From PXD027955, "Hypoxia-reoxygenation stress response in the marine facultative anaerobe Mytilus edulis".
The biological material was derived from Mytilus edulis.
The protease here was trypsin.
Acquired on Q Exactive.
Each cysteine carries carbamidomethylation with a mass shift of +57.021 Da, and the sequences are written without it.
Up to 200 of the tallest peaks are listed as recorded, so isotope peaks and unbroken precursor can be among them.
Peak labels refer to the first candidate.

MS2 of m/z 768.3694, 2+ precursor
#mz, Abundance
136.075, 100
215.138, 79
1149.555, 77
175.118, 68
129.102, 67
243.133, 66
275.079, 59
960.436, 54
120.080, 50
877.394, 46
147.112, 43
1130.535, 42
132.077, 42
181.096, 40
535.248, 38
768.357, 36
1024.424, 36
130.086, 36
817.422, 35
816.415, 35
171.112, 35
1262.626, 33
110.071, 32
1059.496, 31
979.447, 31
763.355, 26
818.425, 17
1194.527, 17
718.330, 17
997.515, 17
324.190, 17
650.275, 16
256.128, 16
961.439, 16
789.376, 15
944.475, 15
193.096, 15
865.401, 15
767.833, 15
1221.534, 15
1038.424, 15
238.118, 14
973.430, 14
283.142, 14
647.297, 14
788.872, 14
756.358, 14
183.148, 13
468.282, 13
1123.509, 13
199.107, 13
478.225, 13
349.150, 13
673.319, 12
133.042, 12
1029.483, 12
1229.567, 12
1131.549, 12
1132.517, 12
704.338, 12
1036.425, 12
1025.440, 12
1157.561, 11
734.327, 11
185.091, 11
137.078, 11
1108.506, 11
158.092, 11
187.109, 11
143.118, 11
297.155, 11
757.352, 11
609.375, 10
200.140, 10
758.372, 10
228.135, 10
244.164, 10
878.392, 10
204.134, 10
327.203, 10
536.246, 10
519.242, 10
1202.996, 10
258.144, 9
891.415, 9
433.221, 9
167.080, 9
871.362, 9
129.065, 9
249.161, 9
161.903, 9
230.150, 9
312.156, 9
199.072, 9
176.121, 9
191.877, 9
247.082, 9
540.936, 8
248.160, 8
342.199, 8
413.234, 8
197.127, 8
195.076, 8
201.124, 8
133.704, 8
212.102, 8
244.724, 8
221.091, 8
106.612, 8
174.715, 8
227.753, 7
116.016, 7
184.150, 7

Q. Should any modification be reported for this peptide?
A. Yes, this peptide has oxidation on M6.

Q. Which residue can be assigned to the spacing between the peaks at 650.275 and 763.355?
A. A residue mass of 113.084, that of leucine or isoleucine (L/I), matches the observed gap of 113.080.

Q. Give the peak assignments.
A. y1 +R = 175.118, y4 +SSE = 478.225, y5 +G = 535.248, y6 +D = 650.275, y7 +L = 763.355, y8 +N = 877.394, y9 +M[+15.9949] = 1024.424, y10 +V = 1123.509, y11 +A = 1194.527, y12^2 +V = 647.297, b2 +EL = 243.133, b3 +V = 342.199, b4 +A = 413.234, y1-NH3 = 158.092, y9-CH4SO = 960.436, y10-CH4SO = 1059.496, y11-CH4SO = 1130.535, b3-H2O = 324.190, b7-NH3 = 756.358, a2 = 215.138, y1 isotope = 176.121, y8 isotope = 878.392, y9-CH4SO isotope = 961.439

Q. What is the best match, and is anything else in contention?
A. ELVAVM[+15.9949]NLDGSSER (firm)

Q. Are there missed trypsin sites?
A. Count: 0.

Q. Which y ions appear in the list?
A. y1, y4, y5, y6, y7, y8, y9, y10, y11 and y12.

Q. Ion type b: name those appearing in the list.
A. b2, b3 and b4.

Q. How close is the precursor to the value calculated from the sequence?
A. The calculated m/z comes out at 768.3721, for an error of -3.6 ppm.